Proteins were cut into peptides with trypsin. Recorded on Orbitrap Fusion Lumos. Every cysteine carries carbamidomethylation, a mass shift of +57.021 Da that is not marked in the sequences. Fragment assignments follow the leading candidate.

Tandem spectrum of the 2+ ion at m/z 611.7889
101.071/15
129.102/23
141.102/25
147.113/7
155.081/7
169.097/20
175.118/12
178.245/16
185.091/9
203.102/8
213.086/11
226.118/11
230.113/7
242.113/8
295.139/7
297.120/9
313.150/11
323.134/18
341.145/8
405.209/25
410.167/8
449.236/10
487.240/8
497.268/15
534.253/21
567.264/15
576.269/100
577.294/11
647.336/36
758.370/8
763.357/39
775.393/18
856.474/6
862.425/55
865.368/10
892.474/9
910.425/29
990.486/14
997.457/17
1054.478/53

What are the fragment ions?
101.071 → imm(Q)
129.102 → y1-18
141.102 → a2
147.113 → y1
155.081 → internal PG
169.097 → b2
226.118 → b3
242.113 → internal PGS
295.139 → b4-18
313.150 → b4
449.236 → y4
567.264 → y11-18(2+)
576.269 → y11(2+)
577.294 → y5
763.357 → y7
910.425 → y8
997.457 → y9
1054.478 → y10

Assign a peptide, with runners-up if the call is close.
APGSFGEQSNTK (confident, 99%)

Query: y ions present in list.
y1, y4, y5, y7, y8, y9, y10 and y11.